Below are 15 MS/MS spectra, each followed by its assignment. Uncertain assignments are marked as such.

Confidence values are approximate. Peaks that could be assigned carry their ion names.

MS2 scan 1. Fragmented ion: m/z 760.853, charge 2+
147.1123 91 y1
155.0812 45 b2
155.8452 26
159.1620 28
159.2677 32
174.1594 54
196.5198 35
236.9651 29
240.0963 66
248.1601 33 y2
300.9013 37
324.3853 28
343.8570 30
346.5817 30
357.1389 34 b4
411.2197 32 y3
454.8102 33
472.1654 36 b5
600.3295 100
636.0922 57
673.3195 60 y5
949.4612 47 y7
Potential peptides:
1. GPSDDVYIFDYTK with an M+1 precursor	confident, 99%
Modified residues: none; Taxon: Caenorhabditis elegans

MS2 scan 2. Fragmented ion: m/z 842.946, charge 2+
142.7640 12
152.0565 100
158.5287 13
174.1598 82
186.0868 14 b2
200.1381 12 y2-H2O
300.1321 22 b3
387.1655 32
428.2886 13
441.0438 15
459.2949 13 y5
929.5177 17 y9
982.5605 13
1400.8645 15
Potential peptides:
1. GQNLDQVNWAVGALAK with an M+1 precursor	fairly confident, 90%
Modified residues: none; Taxon: Caenorhabditis elegans

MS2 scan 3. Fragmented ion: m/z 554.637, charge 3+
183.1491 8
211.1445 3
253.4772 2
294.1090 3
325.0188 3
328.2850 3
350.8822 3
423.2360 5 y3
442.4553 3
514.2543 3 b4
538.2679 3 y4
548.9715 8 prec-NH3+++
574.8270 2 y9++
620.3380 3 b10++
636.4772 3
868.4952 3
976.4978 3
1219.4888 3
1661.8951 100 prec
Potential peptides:
1. ERIDLLLDRN(+0.98)TFR	leaning, 80%

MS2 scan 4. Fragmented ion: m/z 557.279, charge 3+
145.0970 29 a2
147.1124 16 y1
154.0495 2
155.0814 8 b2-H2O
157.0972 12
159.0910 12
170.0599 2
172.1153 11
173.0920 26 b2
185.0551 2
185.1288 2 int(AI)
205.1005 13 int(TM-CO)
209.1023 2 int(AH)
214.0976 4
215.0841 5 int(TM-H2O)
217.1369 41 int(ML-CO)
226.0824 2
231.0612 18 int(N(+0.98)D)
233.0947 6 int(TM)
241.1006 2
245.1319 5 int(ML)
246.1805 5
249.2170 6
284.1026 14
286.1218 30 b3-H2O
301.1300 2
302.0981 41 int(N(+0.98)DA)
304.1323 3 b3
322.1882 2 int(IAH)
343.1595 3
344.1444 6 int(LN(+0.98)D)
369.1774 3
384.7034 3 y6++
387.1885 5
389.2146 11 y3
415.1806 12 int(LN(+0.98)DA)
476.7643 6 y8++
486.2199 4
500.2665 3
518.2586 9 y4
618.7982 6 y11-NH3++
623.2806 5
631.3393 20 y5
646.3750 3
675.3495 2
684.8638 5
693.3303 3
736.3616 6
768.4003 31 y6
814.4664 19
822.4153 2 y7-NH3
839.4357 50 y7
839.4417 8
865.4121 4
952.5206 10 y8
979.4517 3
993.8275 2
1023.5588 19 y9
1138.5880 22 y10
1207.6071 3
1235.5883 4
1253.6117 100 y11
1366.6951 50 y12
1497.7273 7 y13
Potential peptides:
1. ATMLN(+0.98)DAIAHLENQK	confident, 99%
Modified residues: deamidation on N5; Taxon: Caenorhabditis elegans

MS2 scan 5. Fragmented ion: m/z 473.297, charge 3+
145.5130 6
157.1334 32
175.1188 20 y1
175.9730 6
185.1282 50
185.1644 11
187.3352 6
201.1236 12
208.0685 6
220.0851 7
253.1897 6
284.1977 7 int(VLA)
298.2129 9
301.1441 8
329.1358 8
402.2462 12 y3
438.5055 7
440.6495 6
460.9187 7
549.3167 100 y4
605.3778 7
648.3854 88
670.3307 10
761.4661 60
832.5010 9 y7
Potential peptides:
1. KQSLKVLAFVQR with an M+1 precursor	tentative, 50%

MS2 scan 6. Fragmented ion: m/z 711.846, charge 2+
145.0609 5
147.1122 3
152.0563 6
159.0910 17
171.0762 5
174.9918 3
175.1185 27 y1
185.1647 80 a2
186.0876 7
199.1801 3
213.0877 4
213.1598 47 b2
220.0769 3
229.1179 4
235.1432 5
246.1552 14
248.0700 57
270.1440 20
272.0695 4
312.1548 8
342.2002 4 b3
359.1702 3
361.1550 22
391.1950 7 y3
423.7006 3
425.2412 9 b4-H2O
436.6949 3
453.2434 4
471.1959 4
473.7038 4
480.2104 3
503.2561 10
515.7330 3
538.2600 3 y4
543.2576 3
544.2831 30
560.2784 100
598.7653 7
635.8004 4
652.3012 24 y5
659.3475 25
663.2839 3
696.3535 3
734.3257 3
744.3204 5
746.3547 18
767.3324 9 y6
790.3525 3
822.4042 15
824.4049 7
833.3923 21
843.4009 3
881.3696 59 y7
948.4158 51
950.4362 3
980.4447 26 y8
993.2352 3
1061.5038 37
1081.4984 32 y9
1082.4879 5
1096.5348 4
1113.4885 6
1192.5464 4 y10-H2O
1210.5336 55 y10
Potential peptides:
1. LVETVNN(+0.98)NFSER	fairly confident, 95%
Modified residues: deamidation on N7; Taxon: Caenorhabditis elegans

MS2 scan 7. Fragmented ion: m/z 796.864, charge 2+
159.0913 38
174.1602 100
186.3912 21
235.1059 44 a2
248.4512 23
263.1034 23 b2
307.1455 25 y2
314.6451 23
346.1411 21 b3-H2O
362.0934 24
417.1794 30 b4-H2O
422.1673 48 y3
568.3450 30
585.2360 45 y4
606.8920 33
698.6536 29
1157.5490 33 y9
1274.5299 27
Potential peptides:
1. DFTAC(+57.02)SVILYDC(+57.02)K with an M+1 precursor	fairly confident, 90%
Modified residues: carbamidomethylation on C5 and carbamidomethylation on C12; Taxon: Caenorhabditis elegans

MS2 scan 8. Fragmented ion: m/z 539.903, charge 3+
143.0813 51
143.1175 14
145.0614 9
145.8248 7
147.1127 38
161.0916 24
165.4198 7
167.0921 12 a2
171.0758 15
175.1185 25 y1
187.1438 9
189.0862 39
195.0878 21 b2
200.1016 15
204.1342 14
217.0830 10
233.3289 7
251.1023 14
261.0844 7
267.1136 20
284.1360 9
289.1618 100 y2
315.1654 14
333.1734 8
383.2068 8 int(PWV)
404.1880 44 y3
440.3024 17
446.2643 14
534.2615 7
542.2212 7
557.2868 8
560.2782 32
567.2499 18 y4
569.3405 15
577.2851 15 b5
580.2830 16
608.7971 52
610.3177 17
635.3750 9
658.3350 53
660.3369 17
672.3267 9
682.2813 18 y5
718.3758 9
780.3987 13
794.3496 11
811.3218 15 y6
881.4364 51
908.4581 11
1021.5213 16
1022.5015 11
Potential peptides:
1. GHPWVTEEDYN(+0.98)NR	fairly confident, 95%
Modified residues: deamidation on N11; Taxon: Caenorhabditis elegans

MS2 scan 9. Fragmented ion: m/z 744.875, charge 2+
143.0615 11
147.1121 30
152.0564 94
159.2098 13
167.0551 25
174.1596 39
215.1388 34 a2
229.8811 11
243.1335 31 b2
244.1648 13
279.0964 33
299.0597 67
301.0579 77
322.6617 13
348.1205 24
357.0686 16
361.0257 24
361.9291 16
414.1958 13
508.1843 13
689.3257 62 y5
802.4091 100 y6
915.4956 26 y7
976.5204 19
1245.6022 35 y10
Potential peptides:
1. IENDTLLYYTSR with an M+1 precursor	fairly confident, 85%
Modified residues: none; Taxon: Caenorhabditis elegans

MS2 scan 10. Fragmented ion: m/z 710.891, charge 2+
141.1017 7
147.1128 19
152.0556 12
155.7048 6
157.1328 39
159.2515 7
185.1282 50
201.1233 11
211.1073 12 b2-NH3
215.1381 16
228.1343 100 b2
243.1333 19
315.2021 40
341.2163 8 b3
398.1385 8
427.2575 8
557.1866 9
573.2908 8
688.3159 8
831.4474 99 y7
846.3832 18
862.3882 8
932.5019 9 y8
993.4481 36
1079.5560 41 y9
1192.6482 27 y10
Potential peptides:
1. VQIFTPQGQFVR with an M+1 precursor	fairly confident, 85%
Modified residues: none; Taxon: Caenorhabditis elegans

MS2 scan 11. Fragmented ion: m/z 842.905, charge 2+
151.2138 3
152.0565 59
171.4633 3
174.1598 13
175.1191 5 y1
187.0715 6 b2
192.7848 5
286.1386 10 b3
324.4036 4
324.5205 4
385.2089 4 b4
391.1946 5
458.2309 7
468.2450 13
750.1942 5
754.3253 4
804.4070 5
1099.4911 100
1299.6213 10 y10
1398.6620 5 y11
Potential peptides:
1. GEVVSFLSNWFQDR with an M+1 precursor	tentative, 45%
2. GEVVSFLSN(+0.98)WFQDR	doubtful, 5%

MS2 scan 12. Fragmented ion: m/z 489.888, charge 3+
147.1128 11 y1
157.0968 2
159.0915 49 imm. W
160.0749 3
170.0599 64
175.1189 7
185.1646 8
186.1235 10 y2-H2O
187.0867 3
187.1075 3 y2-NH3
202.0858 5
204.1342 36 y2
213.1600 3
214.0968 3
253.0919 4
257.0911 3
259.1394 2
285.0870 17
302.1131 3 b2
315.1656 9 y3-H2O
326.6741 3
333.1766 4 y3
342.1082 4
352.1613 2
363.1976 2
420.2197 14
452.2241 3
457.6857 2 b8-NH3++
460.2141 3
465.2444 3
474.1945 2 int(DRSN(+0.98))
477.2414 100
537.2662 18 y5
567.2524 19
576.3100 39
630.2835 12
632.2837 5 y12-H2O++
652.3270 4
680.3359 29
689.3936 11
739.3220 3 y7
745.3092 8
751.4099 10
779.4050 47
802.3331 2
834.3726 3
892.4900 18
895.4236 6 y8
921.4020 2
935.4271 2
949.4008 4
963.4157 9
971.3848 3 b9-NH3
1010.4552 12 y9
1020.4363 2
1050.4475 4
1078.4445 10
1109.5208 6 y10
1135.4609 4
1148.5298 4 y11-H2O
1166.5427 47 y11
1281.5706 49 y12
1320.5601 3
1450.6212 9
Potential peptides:
1. WDGVDRSN(+0.98)GFEGK	fairly confident, 95%
Modified residues: deamidation on N8; Taxon: Caenorhabditis elegans

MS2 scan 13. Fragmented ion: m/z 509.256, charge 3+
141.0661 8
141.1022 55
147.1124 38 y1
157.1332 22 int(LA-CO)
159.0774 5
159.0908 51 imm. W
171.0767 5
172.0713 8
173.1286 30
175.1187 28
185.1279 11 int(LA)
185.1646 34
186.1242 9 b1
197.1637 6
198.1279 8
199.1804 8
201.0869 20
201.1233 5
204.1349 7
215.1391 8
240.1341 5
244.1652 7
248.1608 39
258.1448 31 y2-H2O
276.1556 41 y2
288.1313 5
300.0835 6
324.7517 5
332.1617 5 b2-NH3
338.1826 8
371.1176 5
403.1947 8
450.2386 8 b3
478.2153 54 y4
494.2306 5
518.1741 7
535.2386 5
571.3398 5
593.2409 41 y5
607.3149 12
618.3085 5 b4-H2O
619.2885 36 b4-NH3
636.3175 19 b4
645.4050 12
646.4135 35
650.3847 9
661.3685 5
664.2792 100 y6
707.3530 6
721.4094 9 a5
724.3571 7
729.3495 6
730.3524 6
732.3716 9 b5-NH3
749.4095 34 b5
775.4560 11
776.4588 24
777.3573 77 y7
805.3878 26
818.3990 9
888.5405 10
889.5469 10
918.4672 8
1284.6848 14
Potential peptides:
1. (+57.02)-KYTWILADSDEK	tentative, 60%
2. K(+57.02)YTWILADSDEK	doubtful, 25%
Taxon: Caenorhabditis elegans

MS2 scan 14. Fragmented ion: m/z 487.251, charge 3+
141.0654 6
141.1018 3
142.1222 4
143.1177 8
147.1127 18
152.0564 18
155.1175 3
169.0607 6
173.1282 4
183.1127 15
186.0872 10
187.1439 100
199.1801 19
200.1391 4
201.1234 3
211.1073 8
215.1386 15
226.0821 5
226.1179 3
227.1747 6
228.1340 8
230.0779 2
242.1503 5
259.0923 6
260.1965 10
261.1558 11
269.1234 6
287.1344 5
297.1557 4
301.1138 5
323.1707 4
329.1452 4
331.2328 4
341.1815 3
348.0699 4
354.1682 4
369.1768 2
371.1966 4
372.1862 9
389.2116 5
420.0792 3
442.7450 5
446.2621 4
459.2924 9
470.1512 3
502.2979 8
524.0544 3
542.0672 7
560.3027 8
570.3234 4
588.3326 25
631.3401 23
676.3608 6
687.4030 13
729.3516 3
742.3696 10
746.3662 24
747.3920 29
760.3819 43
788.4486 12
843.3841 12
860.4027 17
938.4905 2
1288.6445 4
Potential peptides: none found

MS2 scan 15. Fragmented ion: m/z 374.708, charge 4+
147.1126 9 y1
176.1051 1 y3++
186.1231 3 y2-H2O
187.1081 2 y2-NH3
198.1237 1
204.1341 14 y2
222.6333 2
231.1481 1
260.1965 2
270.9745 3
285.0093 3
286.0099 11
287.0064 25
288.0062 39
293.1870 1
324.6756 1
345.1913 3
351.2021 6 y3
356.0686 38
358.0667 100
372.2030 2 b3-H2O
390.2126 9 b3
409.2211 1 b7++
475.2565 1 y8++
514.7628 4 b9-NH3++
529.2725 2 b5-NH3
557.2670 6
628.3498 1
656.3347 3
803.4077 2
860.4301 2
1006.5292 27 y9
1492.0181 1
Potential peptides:
1. KFNVGDRVEVFGK with an M+1 precursor	confident, 99%
Modified residues: none; Taxon: Caenorhabditis elegans

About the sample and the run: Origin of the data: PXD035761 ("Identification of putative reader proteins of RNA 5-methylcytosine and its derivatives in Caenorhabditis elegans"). The sample was obtained from Caenorhabditis elegans. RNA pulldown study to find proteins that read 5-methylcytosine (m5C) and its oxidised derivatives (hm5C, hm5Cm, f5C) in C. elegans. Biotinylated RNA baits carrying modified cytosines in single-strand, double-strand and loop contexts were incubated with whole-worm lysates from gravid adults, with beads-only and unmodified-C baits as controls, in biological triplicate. Enzyme used for proteolysis: trypsin. Spectrometer: Q Exactive. Peaks come from MaxQuant's processed lists, in which most multiply charged fragments are given as 1+.